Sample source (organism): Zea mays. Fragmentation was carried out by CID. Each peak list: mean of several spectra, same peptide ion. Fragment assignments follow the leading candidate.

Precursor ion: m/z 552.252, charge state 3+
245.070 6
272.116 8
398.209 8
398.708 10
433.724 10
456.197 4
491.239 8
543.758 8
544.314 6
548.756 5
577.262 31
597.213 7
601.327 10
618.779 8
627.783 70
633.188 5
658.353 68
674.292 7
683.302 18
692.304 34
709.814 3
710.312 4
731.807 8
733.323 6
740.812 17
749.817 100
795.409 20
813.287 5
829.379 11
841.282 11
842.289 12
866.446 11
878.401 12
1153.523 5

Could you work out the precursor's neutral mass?
1653.734 Da, i.e. (m/z − 1.00728) × 3.

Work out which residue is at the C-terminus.
R, that is, arginine.

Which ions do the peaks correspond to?
y6+ 544.314; y7+ +G 601.327; y8+ +G 658.353; y9+ +H 795.409; y9++ 398.209; y10+ +A 866.446; y10++ 433.724; y11++ +D 491.239; y12++ +D 548.756; y13+ +G 1153.523; y13++ 577.262; y14++ +T 627.783; y15++ +E 692.304; y16++ +D 749.817; b3+ +GVD 272.116; b17++ 740.812; y14-H2O++ 618.779; y15-H2O++ 683.302; b17-H2O++ 731.807; internal DE 245.070

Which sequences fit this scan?
GVDETGDDAHGGGGLAAR
Probability correct: 99%

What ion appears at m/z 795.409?
The identity of the m/z 795.409 peak is y9+: the last 9 residues (HGGGGLAAR), charge 1+.